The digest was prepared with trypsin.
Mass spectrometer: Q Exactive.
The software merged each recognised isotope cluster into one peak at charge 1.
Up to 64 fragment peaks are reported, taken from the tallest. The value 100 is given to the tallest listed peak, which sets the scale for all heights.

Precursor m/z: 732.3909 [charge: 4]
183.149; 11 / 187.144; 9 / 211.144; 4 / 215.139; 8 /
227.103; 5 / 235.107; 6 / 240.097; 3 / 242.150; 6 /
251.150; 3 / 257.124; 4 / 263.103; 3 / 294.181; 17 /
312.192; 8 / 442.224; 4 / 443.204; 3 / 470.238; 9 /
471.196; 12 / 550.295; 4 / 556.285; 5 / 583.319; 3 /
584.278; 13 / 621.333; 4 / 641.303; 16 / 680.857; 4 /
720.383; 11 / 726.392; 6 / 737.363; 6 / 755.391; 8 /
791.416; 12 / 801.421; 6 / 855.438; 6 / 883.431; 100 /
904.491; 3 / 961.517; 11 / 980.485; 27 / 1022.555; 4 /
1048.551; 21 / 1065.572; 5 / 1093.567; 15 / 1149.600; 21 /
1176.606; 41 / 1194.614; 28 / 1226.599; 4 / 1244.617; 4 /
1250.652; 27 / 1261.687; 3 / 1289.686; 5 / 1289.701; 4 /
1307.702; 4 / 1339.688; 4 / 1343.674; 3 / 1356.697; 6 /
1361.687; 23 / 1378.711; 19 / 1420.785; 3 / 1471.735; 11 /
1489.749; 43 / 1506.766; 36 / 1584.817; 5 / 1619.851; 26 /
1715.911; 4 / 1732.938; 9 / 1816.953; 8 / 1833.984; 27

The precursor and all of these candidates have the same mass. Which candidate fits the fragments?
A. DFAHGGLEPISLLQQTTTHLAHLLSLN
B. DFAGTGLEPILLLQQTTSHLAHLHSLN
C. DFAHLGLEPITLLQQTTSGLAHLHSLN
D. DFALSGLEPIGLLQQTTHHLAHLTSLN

DFAHLGLEPITLLQQTTSGLAHLHSLN, labeled C.

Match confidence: confident, 99%
Peak annotations: {"183.15": "int PI-CO", "187.14": "int IT-CO", "211.14": "int PI", "215.14": "int IT", "227.10": "int EP", "235.11": "a2", "242.15": "int LQ", "251.15": "int HL", "257.12": "int QQ", "263.10": "b2", "294.18": "int PIT-H2O", "312.19": "int PIT", "442.22": "b8++", "443.20": "a4", "470.24": "y4", "471.20": "b4", "556.29": "a5", "583.32": "y5", "584.28": "b5", "641.30": "b6", "680.86": "y13-H2O++", "720.38": "y6", "791.42": "y7", "801.42": "y15-H2O++", "855.44": "a8", "883.43": "b8", "904.49": "y8", "961.52": "y9", "980.49": "b9", "1022.56": "y19++", "1048.55": "y10", "1065.57": "a10", "1093.57": "b10", "1149.60": "y11", "1176.61": "b11-H2O", "1194.61": "b11", "1250.65": "y12", "1289.69": "b12-H2O", "1307.70": "b12", "1361.69": "y13-NH3", "1378.71": "y13", "1420.79": "b13", "1489.75": "y14-NH3", "1506.77": "y14", "1619.85": "y15", "1715.91": "y16-NH3", "1732.94": "y16", "1816.95": "y17-NH3", "1833.98": "y17"}